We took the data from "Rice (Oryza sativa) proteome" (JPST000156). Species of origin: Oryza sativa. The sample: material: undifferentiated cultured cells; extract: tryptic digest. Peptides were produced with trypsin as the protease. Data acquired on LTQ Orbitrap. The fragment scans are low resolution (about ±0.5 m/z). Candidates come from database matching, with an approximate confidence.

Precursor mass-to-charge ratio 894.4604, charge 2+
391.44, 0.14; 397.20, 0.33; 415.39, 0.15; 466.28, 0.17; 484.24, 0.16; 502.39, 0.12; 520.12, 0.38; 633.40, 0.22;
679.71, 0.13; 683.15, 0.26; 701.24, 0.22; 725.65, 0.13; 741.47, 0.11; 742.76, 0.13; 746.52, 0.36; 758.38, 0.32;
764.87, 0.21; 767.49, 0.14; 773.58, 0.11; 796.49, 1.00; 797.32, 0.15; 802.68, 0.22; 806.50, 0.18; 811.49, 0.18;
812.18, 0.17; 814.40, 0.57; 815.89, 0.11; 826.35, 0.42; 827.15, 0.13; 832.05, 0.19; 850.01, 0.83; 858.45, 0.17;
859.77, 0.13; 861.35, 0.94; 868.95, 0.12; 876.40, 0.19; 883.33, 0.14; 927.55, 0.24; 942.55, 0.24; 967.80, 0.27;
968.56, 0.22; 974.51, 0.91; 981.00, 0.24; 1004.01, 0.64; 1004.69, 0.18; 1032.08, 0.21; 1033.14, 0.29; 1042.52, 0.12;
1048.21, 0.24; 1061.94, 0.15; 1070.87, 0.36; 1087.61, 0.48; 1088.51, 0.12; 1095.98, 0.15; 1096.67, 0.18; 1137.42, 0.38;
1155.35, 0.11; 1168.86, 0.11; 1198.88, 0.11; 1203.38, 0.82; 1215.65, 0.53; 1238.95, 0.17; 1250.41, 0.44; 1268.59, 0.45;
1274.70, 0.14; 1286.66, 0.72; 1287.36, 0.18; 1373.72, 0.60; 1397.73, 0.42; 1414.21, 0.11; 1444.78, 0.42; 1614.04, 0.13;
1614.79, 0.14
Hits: {"SGGAAASAQIIDLLEDTR": 0.99}
Elemental formula: C74H126N22O29
Precursor mass error: +0.1 ppm
Bonds covered: 12 of 17
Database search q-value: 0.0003
Protein: Transcription elongation factor spt6 (OsJ_19048, B9FKX6)
Protein's organism: Oryza sativa
Precursor neutral mass: 1786.906 Da
Interpreted peaks: b6-H2O = 397.20, b7-H2O = 484.24, y4 = 520.12, y5 = 633.40, b9 = 701.24, y6 = 746.52, y14^2+ = 758.38, b10 = 814.40, y7 = 861.35, b11 = 927.55, y8 = 974.51, b12 = 1042.52, y9 = 1087.61, y9 isotope = 1088.51, y10 = 1215.65, b14 = 1268.59, y11 = 1286.66, y12 = 1373.72, b15 = 1397.73, y13 = 1444.78